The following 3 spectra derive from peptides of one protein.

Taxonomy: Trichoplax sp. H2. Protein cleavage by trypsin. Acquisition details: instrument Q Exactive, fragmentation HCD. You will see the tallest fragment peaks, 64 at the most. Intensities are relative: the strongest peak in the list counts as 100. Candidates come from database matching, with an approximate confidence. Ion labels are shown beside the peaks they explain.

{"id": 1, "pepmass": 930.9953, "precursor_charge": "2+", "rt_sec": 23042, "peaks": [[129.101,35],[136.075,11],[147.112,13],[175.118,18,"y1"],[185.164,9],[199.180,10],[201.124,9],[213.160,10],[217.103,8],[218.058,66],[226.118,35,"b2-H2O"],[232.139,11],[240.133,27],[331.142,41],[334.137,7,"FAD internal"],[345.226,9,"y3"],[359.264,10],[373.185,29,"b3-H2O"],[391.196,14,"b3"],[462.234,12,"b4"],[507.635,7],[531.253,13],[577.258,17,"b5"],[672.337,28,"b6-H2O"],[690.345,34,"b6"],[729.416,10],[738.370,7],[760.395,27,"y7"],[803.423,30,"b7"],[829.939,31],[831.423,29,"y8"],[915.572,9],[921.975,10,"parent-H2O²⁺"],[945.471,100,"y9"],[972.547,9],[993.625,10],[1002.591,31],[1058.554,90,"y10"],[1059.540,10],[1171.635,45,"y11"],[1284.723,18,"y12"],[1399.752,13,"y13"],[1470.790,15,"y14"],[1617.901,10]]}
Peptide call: DKFADLLINAATNEGLR
P(correct): 99%

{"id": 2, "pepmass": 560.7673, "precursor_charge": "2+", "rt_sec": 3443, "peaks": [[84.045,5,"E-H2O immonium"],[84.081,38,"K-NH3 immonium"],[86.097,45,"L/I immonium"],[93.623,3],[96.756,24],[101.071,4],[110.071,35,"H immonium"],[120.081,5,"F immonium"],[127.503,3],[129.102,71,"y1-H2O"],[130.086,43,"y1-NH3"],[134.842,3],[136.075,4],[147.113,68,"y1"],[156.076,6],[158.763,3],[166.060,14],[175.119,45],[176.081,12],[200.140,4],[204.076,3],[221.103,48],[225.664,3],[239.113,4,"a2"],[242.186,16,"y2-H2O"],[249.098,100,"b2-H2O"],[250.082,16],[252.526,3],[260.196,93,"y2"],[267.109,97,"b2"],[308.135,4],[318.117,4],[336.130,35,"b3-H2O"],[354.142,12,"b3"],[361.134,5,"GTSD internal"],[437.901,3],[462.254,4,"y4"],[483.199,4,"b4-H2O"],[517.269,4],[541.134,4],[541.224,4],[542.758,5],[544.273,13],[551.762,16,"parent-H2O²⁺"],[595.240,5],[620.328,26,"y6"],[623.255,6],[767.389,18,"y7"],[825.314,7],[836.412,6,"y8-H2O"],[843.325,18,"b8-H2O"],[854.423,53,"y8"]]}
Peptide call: EHSFGTSDLK
P(correct): 99%

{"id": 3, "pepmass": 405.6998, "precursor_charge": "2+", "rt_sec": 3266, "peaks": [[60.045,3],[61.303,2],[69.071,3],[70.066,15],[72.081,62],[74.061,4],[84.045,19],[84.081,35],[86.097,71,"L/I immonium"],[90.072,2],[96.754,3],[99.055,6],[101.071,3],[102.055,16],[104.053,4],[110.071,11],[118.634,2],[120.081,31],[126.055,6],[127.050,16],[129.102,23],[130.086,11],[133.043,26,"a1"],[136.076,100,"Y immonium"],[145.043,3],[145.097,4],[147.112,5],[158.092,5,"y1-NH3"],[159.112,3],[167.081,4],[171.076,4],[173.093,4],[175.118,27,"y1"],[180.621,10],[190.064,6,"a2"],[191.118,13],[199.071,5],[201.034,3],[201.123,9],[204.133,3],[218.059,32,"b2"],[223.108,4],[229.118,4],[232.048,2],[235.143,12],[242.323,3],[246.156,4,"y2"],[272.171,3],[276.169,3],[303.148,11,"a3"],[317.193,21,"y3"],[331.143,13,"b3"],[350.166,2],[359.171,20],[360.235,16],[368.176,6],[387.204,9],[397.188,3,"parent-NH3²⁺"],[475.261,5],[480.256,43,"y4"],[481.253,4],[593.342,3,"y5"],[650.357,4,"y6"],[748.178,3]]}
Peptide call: C[+57.0215]GIYAAR
P(correct): 99%

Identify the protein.
Adenosine kinase (TRIADDRAFT_50549, B3S1W1, Trichoplax adhaerens).

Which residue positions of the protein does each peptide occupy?
DKFADLLINAATNEGLR (94-110), EHSFGTSDLK (233-242), CGIYAAR (322-328).

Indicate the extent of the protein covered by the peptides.
The coverage comes to 34 of 345 residues, or 10%.